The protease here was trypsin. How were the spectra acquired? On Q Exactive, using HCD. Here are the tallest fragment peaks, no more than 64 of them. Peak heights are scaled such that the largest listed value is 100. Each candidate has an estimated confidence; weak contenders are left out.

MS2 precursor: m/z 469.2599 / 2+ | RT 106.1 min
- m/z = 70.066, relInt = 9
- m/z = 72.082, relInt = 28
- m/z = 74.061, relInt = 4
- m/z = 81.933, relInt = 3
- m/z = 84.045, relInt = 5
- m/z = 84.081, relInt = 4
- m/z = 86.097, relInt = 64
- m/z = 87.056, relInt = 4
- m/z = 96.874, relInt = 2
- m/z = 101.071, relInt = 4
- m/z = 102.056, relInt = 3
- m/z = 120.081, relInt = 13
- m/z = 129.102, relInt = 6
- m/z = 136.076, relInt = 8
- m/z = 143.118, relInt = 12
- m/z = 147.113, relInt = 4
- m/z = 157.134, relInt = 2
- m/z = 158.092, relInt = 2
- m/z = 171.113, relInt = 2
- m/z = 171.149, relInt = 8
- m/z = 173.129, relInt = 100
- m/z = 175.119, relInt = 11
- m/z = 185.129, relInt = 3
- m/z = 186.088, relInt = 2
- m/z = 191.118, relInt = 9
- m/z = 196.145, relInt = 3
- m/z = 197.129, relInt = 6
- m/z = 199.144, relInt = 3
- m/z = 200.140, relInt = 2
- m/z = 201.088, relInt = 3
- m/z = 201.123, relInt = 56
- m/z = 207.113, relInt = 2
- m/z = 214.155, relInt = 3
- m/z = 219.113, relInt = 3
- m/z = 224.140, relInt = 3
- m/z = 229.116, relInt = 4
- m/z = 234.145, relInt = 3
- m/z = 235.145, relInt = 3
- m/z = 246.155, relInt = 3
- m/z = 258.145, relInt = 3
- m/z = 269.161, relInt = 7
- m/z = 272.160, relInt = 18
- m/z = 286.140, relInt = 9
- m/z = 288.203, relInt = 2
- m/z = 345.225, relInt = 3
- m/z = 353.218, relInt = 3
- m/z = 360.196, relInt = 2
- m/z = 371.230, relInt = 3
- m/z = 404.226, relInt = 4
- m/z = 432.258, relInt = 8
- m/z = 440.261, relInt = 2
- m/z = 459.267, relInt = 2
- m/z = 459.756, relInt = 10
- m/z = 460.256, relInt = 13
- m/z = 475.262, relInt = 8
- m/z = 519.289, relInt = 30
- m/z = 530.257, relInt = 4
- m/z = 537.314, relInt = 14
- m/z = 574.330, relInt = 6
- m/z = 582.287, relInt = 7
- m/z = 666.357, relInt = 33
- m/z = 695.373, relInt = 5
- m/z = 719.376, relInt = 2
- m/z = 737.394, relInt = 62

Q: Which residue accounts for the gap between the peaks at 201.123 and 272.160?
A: It works out to 71.037, which fits alanine (A) (residue mass 71.037).

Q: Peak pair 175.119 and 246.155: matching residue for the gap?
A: Difference 71.036, in line with alanine (A) (residue mass 71.037).

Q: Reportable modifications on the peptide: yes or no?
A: No modification to report.

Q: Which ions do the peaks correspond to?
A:
  175.119 y1 +R
  246.155 y2 +A
  345.225 y3 +V
  432.258 y4 +S
  519.289 y5 +S
  666.357 y6 +F
  737.394 y7 +A
  201.123 b2 +SL
  272.160 b3 +A
  158.092 y1-NH3
  360.196 y7-H2O++
  173.129 a2
  460.256 precursor-H2O++
  143.118 int VA-CO
  157.134 int LA-CO
  171.113 int VA
  185.129 int LA
  191.118 int AF-CO
  219.113 int AF
  258.145 int SVA
  72.082 V immonium
  86.097 L/I immonium
  120.081 F immonium

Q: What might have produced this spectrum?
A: SLAFSSVAR
ID confidence: 0.99
Alternative assignments: none found

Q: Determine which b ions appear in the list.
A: b2 and b3.

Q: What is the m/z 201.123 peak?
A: m/z 201.123 is labelled b2, which refers to the first 2 residues (SL), charge 1+.

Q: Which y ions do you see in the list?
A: y1, y2, y3, y4, y5, y6 and y7.

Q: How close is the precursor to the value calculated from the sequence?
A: The error is +2.5 ppm relative to the theoretical m/z of 469.2587.